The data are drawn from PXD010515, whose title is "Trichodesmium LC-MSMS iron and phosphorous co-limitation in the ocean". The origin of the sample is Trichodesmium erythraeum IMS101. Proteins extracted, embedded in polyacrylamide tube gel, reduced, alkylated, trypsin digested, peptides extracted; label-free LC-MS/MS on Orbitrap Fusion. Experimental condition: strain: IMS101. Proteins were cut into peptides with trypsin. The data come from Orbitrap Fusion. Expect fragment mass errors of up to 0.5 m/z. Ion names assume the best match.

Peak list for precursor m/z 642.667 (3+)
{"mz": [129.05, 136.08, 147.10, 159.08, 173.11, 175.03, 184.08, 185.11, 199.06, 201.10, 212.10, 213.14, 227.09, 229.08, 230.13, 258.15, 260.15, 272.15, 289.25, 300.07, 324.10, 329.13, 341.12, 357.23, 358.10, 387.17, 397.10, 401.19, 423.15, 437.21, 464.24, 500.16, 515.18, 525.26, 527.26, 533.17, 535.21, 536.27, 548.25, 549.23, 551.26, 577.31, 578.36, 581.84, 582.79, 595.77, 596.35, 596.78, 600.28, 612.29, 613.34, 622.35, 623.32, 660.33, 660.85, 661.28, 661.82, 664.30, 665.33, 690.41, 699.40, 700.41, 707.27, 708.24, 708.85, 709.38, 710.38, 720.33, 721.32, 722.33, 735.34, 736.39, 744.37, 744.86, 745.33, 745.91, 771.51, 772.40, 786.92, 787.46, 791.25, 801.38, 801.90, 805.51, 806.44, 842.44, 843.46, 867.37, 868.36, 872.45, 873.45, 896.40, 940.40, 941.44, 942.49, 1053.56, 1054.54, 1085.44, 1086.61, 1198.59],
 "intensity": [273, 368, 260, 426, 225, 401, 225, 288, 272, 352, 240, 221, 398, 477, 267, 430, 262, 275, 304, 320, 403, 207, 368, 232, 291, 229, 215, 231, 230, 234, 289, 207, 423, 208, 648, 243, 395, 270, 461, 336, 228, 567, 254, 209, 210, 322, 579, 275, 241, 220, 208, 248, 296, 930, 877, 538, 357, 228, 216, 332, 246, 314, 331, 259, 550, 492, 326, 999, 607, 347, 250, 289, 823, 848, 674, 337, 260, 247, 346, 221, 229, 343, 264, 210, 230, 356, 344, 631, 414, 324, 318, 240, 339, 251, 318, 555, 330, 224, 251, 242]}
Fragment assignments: 147.10: y1, 535.21: y4, 622.35: y5, 735.34: y6, 872.45: y7, 1085.44: y9, 1198.59: y10, 600.28: y10^2, 500.16: y12^3, 229.08: b2, 358.10: b3, 596.35: b10^2, 744.86: b13^2, 212.10: b2-NH3, 201.10: a2, 401.19: a4, 136.08: immonium Y, 159.08: immonium W
Best hit: NNEAWLLNVHISPYQK (prob. 99%)
Mods: none
Formula: C88H132N24O25
Intensity explained: 18%
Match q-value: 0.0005
Species: Trichodesmium erythraeum
Order taken from the database: W5-L6, N8-V9, Y14-Q15